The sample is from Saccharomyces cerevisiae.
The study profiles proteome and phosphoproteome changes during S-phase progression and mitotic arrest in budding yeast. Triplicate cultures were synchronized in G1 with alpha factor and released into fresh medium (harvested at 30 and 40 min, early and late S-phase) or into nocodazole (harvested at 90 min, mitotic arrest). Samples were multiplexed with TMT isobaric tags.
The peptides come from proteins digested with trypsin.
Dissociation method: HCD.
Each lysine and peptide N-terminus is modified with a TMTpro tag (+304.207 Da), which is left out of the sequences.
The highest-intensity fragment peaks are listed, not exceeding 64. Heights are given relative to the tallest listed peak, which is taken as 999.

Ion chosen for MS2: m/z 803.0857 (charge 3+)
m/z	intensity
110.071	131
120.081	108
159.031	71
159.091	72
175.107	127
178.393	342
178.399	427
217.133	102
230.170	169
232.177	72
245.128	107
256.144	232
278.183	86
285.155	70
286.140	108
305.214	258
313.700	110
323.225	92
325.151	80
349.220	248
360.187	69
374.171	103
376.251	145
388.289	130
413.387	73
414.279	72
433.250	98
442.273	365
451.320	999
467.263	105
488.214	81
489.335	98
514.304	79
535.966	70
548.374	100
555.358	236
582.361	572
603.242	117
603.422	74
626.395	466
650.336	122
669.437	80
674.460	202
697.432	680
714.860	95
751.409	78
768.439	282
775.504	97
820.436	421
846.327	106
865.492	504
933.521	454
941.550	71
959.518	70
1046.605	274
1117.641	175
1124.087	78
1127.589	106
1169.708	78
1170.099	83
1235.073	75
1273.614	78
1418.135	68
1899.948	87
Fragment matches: {"110.071": "imm(H)", "120.081": "imm(F)", "159.091": "imm(W)", "217.133": "int(PF-CO)", "245.128": "int(PF)", "278.183": "b2++", "305.214": "cleaved tag", "313.700": "b3++", "349.220": "b4++", "374.171": "int(PFE)", "414.279": "a1", "433.250": "y4++", "442.273": "b1", "451.320": "y1", "488.214": "int(PFEN)", "555.358": "b2", "582.361": "y2", "603.242": "int(PFEND)", "626.395": "b3", "650.336": "b9++", "669.437": "a4", "697.432": "b4", "714.860": "b10++", "751.409": "y3-NH3", "768.439": "y3", "865.492": "y4", "941.550": "b6"}
Peptide: HLAAPFENDENPWMK - confident, 99%
PTMs: only the fixed ones
Calculated mass: 2406.2287 Da
Precursor error: +2.7 ppm
Explained intensity: 55%
Backbone bonds with an ion: 11 of 14
Protein: Protein ASG7 (ASG7, P46993)
Protein positions: 14-28
Protein's organism: Saccharomyces cerevisiae
Observed mass: 2406.235 Da